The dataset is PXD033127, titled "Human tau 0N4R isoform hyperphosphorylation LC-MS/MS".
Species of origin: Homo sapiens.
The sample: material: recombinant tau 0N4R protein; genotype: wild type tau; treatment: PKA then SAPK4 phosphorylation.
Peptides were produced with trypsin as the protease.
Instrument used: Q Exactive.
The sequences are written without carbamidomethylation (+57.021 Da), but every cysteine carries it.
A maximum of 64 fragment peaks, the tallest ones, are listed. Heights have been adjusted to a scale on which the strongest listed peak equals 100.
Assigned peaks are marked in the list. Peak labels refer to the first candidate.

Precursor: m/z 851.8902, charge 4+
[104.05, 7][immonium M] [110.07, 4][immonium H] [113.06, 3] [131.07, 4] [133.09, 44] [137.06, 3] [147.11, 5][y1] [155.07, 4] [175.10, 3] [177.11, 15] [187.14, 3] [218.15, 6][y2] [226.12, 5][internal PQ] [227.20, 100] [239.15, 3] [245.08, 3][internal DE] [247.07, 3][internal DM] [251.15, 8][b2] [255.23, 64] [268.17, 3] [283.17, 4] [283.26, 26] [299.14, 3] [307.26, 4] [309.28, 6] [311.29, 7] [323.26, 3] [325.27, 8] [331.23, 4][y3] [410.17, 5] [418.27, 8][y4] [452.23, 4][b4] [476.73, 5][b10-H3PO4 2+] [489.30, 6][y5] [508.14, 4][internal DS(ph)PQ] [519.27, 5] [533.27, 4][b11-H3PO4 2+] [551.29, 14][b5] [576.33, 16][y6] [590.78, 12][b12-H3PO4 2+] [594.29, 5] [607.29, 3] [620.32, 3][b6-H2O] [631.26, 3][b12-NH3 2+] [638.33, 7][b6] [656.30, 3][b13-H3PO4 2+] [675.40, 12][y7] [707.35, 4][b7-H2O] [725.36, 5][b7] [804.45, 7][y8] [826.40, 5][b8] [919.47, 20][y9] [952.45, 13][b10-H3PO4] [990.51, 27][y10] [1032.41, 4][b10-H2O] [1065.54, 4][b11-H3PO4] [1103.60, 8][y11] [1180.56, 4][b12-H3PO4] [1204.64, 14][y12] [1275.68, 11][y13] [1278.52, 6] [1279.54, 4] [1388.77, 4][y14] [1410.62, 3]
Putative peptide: HLSNVSSTGS(ph)IDMVDS(ph)PQLATLADEVSASLAK selected as M+1 (more likely than not); HLSNVSST(ph)GSIDMVDS(ph)PQLATLADEVSASLAK selected as M+1 (less likely)
From protein: Microtubule-associated protein tau (MAPT, P10636)
Location: 724-755
Species: Homo sapiens
Observed mass: 3403.532 Da (M+1 peak)